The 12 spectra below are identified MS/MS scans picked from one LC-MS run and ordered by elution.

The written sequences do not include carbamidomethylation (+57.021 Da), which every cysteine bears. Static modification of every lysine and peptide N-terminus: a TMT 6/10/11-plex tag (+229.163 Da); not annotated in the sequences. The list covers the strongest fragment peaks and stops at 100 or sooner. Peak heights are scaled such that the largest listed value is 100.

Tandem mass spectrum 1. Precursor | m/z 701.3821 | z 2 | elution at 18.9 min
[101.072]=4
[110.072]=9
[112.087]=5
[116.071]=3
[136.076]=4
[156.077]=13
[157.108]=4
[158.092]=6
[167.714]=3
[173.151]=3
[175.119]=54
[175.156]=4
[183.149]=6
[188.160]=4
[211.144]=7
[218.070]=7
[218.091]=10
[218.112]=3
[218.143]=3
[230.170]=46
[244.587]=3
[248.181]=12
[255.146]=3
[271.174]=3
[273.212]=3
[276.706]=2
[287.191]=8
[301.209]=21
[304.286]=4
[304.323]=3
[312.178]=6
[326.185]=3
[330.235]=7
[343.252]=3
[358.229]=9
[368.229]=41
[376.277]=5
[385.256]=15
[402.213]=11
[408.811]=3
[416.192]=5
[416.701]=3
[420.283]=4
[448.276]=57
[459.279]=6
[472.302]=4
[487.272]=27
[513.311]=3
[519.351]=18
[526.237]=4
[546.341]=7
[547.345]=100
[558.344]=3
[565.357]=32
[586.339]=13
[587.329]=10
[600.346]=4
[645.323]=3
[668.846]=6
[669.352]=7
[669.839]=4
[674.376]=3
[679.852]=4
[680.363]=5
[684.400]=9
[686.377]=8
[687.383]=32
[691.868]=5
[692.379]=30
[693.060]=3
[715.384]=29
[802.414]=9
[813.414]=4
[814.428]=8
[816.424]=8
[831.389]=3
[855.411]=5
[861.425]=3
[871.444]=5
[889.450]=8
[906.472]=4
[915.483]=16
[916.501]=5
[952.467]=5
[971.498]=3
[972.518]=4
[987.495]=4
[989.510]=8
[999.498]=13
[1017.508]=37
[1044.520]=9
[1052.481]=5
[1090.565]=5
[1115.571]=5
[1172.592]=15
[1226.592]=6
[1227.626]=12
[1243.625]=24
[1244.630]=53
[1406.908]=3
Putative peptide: GAEVESSQPLR [0.99]
Monoisotopic mass: 1400.7462 Da
Bond coverage: 9 of 10
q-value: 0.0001
Source protein: Cation-independent mannose-6-phosphate receptor (Igf2r, G3V824)
Order not shown by the fragments: P9-L10
Fragment annotation:
y1: 175.119
y3: 385.256
y4: 513.311
y5: 600.346
y6: 687.383
y7: 816.424
y8: 915.483
y9: 1044.520
y10: 1115.571
b1: 287.191
b2: 358.229
b3: 487.272
b4: 586.339
b5: 715.384
b6: 802.414
b7: 889.450
b8: 1017.508
b10: 1227.626
y1-H2O: 157.108
y1-NH3: 158.092
y2-NH3: 271.174
y3-NH3: 368.229
b7-H2O: 871.444
b8-H2O: 999.498
a2: 330.235
a3: 459.279
a4: 558.344
a8: 989.510
prec-H2O(2+): 692.379
Imm-Q: 101.072
Imm-R-NH3: 112.087
intact tag: 230.170

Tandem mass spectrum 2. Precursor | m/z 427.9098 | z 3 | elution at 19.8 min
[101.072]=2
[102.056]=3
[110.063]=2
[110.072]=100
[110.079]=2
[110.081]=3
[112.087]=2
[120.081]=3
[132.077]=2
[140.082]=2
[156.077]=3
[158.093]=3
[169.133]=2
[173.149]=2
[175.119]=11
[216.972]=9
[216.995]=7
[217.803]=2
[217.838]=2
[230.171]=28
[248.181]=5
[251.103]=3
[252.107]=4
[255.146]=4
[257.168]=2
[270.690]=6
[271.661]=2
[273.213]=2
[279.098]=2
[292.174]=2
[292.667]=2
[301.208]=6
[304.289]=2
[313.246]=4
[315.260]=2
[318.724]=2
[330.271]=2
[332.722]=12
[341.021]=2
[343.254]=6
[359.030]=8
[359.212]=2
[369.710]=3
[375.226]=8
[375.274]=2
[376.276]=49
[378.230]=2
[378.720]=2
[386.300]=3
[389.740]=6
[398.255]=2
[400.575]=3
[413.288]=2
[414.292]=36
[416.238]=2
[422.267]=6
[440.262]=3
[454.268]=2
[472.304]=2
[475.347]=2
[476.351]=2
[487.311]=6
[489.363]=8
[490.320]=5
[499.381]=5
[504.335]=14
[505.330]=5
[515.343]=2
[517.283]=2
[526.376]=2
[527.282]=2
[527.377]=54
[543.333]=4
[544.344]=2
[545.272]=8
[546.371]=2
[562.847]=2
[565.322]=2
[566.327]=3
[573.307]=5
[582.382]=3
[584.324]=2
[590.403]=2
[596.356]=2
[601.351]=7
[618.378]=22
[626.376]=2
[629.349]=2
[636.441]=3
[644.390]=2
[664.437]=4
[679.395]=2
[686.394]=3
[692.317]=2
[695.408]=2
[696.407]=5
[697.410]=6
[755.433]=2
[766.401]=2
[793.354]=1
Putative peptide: EGEM[Oxidation]TLK [0.90]
Monoisotopic mass: 1280.7052 Da
Bond coverage: 6 of 6
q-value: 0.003
Source protein: Proteasome subunit alpha type-4 (Psma4, P21670)
Order not shown by the fragments: none
Fragment annotation:
y1: 376.276
y2: 489.363
y3: 590.403
b1: 359.212
b2: 416.238
b3: 545.272
b4: 692.317
b5: 793.354
a3: 517.283
Imm-E: 102.056
intact tag: 230.171
Another precursor seems to contribute: IALHNQK (3+, m/z 427.94): b2 414.292, y2 504.335, b3 527.377, y3 618.378, b4 664.437, y4 755.433

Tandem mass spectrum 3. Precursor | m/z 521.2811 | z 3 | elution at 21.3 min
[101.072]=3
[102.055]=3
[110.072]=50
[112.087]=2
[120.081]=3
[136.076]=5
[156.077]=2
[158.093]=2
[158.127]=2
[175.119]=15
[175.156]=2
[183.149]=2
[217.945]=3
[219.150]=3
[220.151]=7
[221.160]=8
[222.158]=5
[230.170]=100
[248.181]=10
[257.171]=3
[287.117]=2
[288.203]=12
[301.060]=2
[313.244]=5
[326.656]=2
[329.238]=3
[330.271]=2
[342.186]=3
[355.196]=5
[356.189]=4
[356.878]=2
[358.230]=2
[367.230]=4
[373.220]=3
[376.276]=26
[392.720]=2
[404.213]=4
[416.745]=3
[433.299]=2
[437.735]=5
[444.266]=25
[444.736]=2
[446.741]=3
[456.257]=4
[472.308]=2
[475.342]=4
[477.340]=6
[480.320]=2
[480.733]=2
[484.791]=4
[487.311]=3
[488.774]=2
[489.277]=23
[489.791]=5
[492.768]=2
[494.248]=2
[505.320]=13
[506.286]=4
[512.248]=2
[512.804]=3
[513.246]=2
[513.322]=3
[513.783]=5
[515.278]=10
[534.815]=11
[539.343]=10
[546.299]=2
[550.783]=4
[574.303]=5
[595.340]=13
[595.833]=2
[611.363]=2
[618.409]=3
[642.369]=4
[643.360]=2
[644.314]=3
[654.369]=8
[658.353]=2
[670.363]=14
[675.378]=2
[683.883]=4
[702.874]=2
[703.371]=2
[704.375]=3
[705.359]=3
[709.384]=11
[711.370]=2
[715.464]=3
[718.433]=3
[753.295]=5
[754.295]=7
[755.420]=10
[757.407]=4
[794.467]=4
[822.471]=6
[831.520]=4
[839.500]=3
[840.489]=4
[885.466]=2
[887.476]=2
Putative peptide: VDPEHTDYK [0.99]
Monoisotopic mass: 1560.8190 Da
Bond coverage: 7 of 8
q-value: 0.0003
Order not shown by the fragments: P3-E4
Fragment annotation:
y1: 376.276
y2: 539.343
y3: 654.369
y4: 755.420
y5(2+): 446.741
b1: 329.238
b2: 444.266
b4: 670.363
b5(2+): 404.213
b7(2+): 512.248
y5-H2O(2+): 437.735
y7-H2O(2+): 550.783
a3: 513.322
a4: 642.369
prec-H2O(3+): 515.278
Imm-E: 102.055
Imm-H: 110.072
Imm-Y: 136.076
intact tag: 230.170

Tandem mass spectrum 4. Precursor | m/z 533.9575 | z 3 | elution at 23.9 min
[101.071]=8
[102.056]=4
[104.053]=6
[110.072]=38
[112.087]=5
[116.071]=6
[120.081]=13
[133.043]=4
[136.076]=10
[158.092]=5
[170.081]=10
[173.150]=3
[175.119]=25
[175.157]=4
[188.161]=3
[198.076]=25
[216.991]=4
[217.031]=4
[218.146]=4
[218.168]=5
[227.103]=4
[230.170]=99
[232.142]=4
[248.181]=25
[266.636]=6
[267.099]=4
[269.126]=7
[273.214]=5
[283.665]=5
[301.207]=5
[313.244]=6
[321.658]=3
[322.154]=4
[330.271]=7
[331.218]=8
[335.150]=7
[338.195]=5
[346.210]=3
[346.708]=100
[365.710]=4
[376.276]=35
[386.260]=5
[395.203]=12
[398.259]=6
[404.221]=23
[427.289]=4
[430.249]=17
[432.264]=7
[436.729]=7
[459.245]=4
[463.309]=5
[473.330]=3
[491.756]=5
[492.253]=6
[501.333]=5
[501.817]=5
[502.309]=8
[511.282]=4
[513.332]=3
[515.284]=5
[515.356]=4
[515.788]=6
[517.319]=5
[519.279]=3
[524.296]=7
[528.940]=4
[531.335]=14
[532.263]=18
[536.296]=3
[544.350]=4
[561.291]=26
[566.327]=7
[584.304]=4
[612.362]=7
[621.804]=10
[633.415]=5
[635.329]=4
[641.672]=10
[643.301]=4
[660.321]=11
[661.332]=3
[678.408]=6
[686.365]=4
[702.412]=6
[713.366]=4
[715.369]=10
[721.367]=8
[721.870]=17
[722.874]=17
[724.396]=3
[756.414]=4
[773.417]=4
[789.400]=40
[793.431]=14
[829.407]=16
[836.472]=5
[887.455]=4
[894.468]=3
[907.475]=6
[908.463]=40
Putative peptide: TTVFDDCRK [0.98]
Monoisotopic mass: 1598.8492 Da
Bond coverage: 7 of 8
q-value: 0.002
Source protein: Syntaxin binding protein 3 (Stxbp3, Q99PV2)
Order not shown by the fragments: C7-R8
Fragment annotation:
y1: 376.276
y3(2+): 346.708
y4(2+): 404.221
y8(2+): 635.329
b1: 331.218
b2: 432.264
b3: 531.335
b4: 678.408
b5: 793.431
b6: 908.463
y2-NH3: 515.356
y3-NH3(2+): 338.195
Imm-R-NH3: 112.087
Imm-F: 120.081
Imm-C(cam): 133.043
intact tag: 230.170
Another precursor seems to contribute: AEMPGNLQHYGR (3+, m/z 534.61): y1 175.119, y2 232.142, y3 395.203, b2 430.249, y4 532.263, b3 561.291, y5 660.321, b5 715.369, b6 829.407, y7 887.455

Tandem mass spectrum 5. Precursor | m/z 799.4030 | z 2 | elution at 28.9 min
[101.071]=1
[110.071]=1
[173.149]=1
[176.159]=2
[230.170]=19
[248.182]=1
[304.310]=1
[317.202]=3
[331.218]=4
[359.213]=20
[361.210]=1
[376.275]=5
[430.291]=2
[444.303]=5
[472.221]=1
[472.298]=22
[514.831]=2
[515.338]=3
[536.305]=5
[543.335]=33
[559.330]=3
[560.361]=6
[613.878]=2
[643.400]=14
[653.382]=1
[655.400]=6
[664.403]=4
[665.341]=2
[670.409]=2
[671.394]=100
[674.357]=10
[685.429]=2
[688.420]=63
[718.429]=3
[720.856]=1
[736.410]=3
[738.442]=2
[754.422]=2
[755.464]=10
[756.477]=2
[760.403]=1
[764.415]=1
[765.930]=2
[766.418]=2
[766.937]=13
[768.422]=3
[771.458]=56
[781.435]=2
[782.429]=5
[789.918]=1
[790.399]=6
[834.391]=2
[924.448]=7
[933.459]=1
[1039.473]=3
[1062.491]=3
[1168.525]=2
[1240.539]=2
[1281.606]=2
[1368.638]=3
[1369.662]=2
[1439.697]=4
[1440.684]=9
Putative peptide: SLEDCVECK [0.90]
Monoisotopic mass: 1596.7893 Da
Bond coverage: 8 of 8
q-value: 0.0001
Order not shown by the fragments: none
Fragment annotation:
y1: 376.275
y2: 536.305
y3: 665.341
y4: 764.415
y5: 924.448
y6: 1039.473
y7: 1168.525
y8: 1281.606
b1: 317.202
b2: 430.291
b3: 559.330
b4: 674.357
b5: 834.391
b6: 933.459
b7: 1062.491
prec-H2O(2+): 790.399
intact tag: 230.170

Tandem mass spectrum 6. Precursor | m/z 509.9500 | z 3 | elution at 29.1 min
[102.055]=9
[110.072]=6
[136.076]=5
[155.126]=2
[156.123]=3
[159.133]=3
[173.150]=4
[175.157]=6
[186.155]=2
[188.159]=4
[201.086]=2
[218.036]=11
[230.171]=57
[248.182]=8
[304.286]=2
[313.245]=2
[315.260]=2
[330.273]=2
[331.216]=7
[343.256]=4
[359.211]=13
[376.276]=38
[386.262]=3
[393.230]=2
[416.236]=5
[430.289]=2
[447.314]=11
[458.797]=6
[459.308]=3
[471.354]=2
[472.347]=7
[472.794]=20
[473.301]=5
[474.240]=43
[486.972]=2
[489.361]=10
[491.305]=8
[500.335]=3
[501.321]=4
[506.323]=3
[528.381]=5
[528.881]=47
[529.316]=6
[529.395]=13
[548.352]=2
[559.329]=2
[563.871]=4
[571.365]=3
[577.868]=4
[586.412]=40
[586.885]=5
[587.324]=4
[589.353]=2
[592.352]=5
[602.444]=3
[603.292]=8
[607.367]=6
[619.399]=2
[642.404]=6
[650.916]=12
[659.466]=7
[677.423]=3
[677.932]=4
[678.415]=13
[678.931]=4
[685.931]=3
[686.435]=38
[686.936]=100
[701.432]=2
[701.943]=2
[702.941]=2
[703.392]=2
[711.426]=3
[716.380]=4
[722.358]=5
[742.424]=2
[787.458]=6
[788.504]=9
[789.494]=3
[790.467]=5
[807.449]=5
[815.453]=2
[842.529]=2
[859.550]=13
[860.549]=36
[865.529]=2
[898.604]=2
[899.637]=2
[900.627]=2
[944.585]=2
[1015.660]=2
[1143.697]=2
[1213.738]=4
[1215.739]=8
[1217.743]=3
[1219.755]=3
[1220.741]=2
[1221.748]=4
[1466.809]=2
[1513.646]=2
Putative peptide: YLTAEETDK [0.90]
Monoisotopic mass: 1526.8234 Da
Bond coverage: 7 of 8
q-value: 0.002
Source protein: Nuclear receptor coactivator 5 (Ncoa5, A0A8I6AHM9)
Order not shown by the fragments: A4-E5
Fragment annotation:
y1: 376.276
y2: 491.305
y3: 592.352
b1: 393.230
b2: 506.323
b3: 607.367
b5: 807.449
y4-H2O: 703.392
b3-H2O: 589.353
Imm-E: 102.055
Imm-Y: 136.076
intact tag: 230.171

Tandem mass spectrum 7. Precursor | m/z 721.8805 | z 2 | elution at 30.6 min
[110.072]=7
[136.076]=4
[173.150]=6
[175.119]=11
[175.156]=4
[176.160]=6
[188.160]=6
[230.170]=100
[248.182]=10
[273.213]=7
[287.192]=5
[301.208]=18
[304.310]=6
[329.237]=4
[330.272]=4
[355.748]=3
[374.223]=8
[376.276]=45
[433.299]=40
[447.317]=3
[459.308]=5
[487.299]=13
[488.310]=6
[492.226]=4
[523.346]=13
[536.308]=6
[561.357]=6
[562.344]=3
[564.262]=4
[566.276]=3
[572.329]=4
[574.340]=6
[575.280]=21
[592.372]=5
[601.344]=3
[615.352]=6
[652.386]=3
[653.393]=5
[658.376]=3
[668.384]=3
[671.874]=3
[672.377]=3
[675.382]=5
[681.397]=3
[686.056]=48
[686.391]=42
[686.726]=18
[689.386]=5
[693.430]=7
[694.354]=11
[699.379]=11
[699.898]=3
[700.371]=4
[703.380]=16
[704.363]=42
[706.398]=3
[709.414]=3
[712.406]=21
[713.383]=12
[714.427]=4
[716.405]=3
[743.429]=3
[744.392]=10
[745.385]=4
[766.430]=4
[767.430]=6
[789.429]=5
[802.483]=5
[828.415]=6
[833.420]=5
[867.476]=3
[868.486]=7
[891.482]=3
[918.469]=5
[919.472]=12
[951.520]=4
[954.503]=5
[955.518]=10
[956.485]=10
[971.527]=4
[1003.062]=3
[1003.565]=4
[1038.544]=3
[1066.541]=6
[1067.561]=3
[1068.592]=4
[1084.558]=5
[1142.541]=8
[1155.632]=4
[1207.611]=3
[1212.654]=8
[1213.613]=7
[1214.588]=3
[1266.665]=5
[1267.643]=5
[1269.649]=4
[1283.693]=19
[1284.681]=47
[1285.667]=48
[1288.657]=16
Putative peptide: AWQEYCK [0.90]
Monoisotopic mass: 1441.7430 Da
Bond coverage: 6 of 6
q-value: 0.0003
Source protein: Delta(14)-sterol reductase TM7SF2 (Tm7sf2, A6HZC6)
Order not shown by the fragments: none
Fragment annotation:
y1: 376.276
y2: 536.308
y3: 699.379
y4: 828.415
y5: 956.485
y6: 1142.541
b1: 301.208
b3: 615.352
b4: 744.392
a1: 273.213
Imm-Y: 136.076
intact tag: 230.170

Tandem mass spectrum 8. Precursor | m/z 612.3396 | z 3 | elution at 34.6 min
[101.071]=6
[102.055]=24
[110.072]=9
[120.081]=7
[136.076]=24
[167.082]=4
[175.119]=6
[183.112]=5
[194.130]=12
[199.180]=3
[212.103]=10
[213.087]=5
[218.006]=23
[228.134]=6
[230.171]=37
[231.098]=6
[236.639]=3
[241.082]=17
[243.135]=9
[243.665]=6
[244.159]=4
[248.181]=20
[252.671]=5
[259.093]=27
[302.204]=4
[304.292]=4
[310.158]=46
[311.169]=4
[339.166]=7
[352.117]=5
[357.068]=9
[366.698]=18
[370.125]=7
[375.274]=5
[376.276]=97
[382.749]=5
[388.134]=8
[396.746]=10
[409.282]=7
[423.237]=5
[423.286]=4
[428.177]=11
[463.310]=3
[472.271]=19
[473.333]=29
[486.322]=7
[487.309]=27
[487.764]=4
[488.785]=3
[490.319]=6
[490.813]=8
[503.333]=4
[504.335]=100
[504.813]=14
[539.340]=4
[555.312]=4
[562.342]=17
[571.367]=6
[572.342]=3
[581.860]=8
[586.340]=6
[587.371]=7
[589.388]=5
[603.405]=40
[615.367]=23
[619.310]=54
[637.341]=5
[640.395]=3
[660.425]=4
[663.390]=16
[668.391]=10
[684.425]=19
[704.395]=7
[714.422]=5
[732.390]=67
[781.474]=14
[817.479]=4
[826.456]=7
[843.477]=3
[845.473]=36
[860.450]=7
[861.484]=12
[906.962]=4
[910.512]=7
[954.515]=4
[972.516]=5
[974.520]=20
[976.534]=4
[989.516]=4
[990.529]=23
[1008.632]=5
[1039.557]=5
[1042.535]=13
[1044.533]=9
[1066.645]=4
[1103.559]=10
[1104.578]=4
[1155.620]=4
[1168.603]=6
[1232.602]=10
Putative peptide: NQM[Oxidation]LIEEEVQK [0.99]
Monoisotopic mass: 1833.9912 Da
Bond coverage: 9 of 10
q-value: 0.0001
Source protein: Ubiquitin carboxyl-terminal hydrolase (Uchl5, A0ABK0LGX9)
Order not shown by the fragments: N1-Q2
Fragment annotation:
y1: 376.276
y2: 504.335
y2(2+): 252.671
y3: 603.405
y3(2+): 302.204
y5: 861.484
y6: 990.529
b2: 472.271
b3: 619.310
b4: 732.390
b5: 845.473
b6: 974.520
b7: 1103.559
b8: 1232.602
y2-H2O: 486.322
y2-NH3: 487.309
y2-NH3(2+): 244.159
y5-H2O: 843.477
y6-H2O: 972.516
b3-CH4SO: 555.312
b4-CH4SO: 668.391
b5-CH4SO: 781.474
b7-CH4SO: 1039.557
b8-CH4SO: 1168.603
a4: 704.395
a5: 817.479
int. VQ: 228.134
int. EE-CO: 231.098
int. EE-H2O: 241.082
int. IE: 243.135
int. EE: 259.093
int. EEE-H2O: 370.125
int. EEE: 388.134
Imm-Q: 101.071
Imm-E: 102.055
intact tag: 230.171

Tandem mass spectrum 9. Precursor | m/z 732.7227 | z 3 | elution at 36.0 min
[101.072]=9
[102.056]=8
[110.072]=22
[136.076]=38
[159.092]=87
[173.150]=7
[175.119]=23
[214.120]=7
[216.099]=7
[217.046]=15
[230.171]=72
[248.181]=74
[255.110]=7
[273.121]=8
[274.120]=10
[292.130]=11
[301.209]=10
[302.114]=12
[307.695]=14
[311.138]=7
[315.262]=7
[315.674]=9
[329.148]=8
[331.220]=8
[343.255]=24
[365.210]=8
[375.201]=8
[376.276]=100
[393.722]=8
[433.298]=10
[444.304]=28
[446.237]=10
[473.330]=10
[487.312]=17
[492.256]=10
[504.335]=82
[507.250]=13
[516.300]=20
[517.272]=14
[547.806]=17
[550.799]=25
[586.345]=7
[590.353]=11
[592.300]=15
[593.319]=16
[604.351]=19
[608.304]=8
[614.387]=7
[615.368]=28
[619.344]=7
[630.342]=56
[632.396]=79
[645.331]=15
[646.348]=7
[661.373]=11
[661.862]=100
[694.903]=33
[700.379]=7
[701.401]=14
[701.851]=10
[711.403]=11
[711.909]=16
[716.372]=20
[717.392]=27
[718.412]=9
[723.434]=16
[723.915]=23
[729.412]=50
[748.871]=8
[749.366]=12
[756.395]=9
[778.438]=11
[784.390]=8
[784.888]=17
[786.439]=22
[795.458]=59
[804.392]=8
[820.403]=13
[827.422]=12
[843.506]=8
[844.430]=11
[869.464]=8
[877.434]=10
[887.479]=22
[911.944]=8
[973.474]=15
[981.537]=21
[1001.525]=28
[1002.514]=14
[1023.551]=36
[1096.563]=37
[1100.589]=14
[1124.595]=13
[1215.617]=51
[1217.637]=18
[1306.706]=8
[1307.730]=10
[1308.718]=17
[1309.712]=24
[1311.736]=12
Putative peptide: ASQNVGTNVDWYQQK [0.99]
Monoisotopic mass: 2195.1377 Da
Bond coverage: 13 of 14
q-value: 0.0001
Source protein: Ig-like domain-containing protein (AABR07060872.1, A0A8I6AAY0)
Order not shown by the fragments: S2-Q3
Fragment annotation:
y1: 376.276
y2: 504.335
y3: 632.396
y4: 795.458
y5: 981.537
y6: 1096.563
b1: 301.209
b3: 516.300
b4: 630.342
b5: 729.412
b6: 786.439
b7: 887.479
b8: 1001.525
b9: 1100.589
b10: 1215.617
y2-NH3: 487.312
y3-H2O: 614.387
y3-NH3: 615.368
y4-NH3: 778.438
b5-H2O: 711.403
b7-H2O: 869.464
int. NV: 214.120
int. SQ: 216.099
int. GTN-H2O: 255.110
int. GTN: 273.121
int. DW-CO: 274.120
int. YQ: 292.130
int. DW: 302.114
int. NVD: 329.148
Imm-Q: 101.072
Imm-Y: 136.076
Imm-W: 159.092
intact tag: 230.171
Another precursor seems to contribute: M[Oxidation]AEIGEHVAPSEAANSLEQAQAAAER (4+, m/z 732.11): y1 175.119, y3 375.201, y4 446.237, y5 517.272, y6 645.331, y7 716.372, y8 844.430, y9 973.474

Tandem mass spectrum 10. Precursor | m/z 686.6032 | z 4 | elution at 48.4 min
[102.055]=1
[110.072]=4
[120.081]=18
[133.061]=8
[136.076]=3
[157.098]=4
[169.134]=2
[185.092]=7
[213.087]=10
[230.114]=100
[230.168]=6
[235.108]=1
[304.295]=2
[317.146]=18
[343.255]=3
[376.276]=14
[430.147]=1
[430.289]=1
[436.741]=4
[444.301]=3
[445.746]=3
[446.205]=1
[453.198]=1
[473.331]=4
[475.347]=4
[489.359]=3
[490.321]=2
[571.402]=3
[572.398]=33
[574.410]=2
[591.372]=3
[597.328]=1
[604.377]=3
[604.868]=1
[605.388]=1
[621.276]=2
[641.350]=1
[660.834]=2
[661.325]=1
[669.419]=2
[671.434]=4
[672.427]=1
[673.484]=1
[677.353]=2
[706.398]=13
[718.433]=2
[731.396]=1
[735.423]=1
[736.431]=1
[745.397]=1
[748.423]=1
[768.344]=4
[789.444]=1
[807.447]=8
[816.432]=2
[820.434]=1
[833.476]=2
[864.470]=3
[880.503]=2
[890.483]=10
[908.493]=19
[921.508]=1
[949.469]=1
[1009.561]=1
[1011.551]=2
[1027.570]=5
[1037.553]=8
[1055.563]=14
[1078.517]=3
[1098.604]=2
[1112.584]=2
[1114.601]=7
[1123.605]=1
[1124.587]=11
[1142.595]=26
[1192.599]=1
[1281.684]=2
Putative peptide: EDM[Oxidation]FPVSPSQVPDVHFFYK [0.90]
Monoisotopic mass: 2742.3769 Da
Bond coverage: 5 of 18
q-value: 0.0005
Source protein: Similar to RIKEN cDNA 9330182L06 (Predicted), isoform CRA_a (Elapor2, A6K224)
Order not shown by the fragments: E1-M3, P5-V11, P12-H15, F16-Y18
Fragment annotation:
y1: 376.276
y4: 833.476
y8: 1281.684
y8(2+): 641.350
b3: 621.276
b4: 768.344
Imm-E: 102.055
Imm-H: 110.072
Imm-F: 120.081
Imm-Y: 136.076
intact tag: 230.168

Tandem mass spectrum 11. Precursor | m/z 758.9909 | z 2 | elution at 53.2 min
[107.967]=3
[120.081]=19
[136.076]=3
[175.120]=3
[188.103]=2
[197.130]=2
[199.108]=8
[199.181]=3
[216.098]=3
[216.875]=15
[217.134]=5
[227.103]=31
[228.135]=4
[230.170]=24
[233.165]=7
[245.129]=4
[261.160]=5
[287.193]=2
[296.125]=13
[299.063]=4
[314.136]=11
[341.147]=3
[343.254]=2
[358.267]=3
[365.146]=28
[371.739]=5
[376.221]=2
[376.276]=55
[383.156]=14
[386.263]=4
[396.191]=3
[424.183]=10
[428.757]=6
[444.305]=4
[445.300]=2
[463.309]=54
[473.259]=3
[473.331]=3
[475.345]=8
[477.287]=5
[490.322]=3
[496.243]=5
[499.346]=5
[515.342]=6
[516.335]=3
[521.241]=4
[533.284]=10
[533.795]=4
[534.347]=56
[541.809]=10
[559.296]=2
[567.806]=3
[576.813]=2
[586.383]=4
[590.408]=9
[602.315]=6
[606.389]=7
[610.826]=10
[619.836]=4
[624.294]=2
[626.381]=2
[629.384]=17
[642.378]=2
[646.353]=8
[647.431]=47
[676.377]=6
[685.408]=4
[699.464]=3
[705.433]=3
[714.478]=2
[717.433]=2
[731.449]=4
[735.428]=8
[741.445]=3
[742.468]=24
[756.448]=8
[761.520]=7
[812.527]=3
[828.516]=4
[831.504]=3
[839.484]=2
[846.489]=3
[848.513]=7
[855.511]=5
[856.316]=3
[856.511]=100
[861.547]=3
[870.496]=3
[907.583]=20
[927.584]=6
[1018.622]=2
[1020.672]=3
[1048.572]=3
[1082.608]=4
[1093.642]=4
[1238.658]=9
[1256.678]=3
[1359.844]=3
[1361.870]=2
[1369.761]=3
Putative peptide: GVLSLIDTLK [0.90]
Monoisotopic mass: 1515.9642 Da
Bond coverage: 8 of 9
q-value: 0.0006
Source protein: Amyloid beta precursor protein binding family B member 2 (Apbb2, A0A8I6A9I8)
Order not shown by the fragments: T8-L9
Fragment annotation:
y1: 376.276
y3: 590.408
y4: 705.433
y7: 1018.622
b1: 287.193
b2: 386.263
b3: 499.346
b4: 586.383
b5: 699.464
b7: 927.584
a2: 358.267
intact tag: 230.170
Another precursor seems to contribute: TLANLNPESSLFIIASK (3+, m/z 759.45): b2 444.305, y2 463.309, b3 515.342, y3 534.347, b4 629.384, y4 647.431, b5 742.468, b6 856.511, y6 907.583, y7 1020.672, b8 1082.608, b10 1256.678, b11 1369.761

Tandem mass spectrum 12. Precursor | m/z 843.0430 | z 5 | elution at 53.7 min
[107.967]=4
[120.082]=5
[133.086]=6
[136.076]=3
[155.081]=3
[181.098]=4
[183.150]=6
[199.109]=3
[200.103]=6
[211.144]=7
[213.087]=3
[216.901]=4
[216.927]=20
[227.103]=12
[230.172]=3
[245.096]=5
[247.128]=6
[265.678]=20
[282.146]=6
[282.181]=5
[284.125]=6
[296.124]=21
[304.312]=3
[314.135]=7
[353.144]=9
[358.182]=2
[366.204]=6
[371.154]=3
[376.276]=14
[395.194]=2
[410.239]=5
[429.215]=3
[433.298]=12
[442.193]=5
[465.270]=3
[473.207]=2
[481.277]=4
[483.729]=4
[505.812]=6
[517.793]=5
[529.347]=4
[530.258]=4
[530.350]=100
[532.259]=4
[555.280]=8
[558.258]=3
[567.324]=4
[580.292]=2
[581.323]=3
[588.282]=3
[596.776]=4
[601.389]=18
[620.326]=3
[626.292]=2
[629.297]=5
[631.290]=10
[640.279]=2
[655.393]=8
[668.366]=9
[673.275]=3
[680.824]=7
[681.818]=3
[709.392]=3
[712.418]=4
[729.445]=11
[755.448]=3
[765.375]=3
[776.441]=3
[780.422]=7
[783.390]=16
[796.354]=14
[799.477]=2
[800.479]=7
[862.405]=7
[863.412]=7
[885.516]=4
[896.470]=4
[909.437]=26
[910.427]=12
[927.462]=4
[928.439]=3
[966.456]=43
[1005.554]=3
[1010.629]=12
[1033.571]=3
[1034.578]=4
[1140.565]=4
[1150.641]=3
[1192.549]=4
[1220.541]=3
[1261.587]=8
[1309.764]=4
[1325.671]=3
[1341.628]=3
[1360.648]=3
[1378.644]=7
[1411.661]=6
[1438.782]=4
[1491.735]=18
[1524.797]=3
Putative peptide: FCSGDLGPESVLPDTQLLDPM[Oxidation]LAEAPTTPLAQAPGK [0.90]
Monoisotopic mass: 4210.1583 Da
Bond coverage: 14 of 35
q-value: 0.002
Source protein: Long-chain fatty acid transport protein 1 (Slc27a1, P97849)
Order not shown by the fragments: F1-D5, P8-E9, S10-V11, P13-A25, P26-T28, P29-L30
Fragment annotation:
y1: 376.276
y2: 433.298
y3: 530.350
y3(2+): 265.678
y4: 601.389
y5: 729.445
y6: 800.479
y8: 1010.629
y8(2+): 505.812
y11: 1309.764
y11(2+): 655.393
b5: 796.354
b6: 909.437
b7: 966.456
b9: 1192.549
b11: 1378.644
b12: 1491.735
y5-NH3: 712.418
b10-H2O: 1261.587
b11-H2O: 1360.648
int. GP: 155.081
int. PT-H2O: 181.098
int. LP-CO: 183.150
int. PT: 199.109
int. AQ: 200.103
int. LP: 211.144
int. PD: 213.087
int. PE: 227.103
int. PM[Oxidation]: 245.096
int. PLA: 282.181
int. GPE: 284.125
int. PES-H2O: 296.124
int. PES: 314.135
int. PM[Oxidation]L: 358.182
int. GPES: 371.154
int. PLAQ: 410.239
int. PM[Oxidation]LA: 429.215
int. PDTQ: 442.193
int. LDPM[Oxidation]: 473.207
int. PLAQA: 481.277
int. PDTQL: 555.280
int. PM[Oxidation]LAE: 558.258
int. PM[Oxidation]LAEA: 629.297
int. PDTQLL: 668.366
Imm-F: 120.082
intact tag: 230.172

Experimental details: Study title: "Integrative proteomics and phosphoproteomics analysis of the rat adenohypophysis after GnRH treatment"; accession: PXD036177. Sampled organism(s): Rattus norvegicus. Sample conditions: material: adenohypophysis; multiplexed conditions: negative control and GnRH (gonadorelin) treated. Digested with trypsin. Which instrument and fragmentation? Q Exactive HF and HCD.